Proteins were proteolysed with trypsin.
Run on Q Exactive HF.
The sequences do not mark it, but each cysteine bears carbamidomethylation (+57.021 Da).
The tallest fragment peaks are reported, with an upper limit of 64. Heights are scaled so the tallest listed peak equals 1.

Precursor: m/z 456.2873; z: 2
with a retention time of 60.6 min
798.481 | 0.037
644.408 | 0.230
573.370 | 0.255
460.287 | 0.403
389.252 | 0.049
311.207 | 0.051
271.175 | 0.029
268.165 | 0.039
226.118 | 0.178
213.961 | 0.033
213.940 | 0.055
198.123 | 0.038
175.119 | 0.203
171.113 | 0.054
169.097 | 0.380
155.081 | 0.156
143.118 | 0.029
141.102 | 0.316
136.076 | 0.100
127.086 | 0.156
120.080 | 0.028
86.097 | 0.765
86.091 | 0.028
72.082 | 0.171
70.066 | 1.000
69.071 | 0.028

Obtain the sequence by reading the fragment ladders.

For precursor m/z 456.2873 and charge 2+: neutral mass 910.560 Da.

y-ion series, C-terminus onward, starting at 19.018 (water plus a proton):
y1 175.119: +156.101 = R
y3 389.252: +214.133 = tentatively L/I + T, order unknown
y4 460.287: +71.035 = A
y5 573.370: +113.083 = L/I
y6 644.408: +71.038 = A
y8 798.481: +154.073 = tentatively G + P, order unknown
What remains between the final y ion and the whole peptide (MH+)? 113.09 = L/I

b fragments, read from the N-terminus, starting with one proton (1.007):
b2 171.113: +170.106 = tentatively A + V, or G + L/I, order unknown
b3 268.165: +97.052 = P

b 171.113 plus y 798.481 differs from the neutral mass plus two protons by 57.02 = G

Sequence with mass gaps: LGPALA(214.133 Da)R. Each L may be isoleucine.

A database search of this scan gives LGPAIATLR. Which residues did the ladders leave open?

214.133 Da is TL, whose residues add up to 214.132.
The whole peptide comes to 910.560 Da, against 910.560 measured.

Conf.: 99%
Annotation:
175.119 → y1+
389.252 → y3+
460.287 → y4+
573.370 → y5+
644.408 → y6+
798.481 → y8+
171.113 → b2+
268.165 → b3+
271.175 → y2-NH3+
143.118 → a2+
127.086 → GP-CO internal
141.102 → PA-CO internal
155.081 → GP internal
169.097 → PA internal
226.118 → GPA internal
70.066 → P immonium
86.097 → L/I immonium